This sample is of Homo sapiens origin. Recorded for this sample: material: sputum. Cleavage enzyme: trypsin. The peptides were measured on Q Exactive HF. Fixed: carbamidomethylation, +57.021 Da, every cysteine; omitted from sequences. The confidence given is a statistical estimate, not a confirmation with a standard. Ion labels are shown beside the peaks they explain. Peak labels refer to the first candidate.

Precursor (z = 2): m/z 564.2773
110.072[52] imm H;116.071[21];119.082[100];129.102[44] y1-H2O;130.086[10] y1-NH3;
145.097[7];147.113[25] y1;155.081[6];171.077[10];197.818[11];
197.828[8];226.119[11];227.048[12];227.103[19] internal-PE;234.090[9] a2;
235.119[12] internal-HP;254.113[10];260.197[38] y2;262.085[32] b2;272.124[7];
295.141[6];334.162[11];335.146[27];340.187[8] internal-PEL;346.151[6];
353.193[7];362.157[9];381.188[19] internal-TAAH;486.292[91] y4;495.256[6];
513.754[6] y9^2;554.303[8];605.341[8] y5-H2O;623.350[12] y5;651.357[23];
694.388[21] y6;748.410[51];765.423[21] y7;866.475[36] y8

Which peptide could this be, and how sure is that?
TCTAAHPELK
How sure: very strong

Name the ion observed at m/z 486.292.
The peak at m/z 486.292 is the ion y4, which here means the last 4 residues (PELK), charge 1+.

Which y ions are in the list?
y1, y2, y4, y5, y6, y7, y8 and y9.

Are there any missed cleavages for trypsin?
None were missed.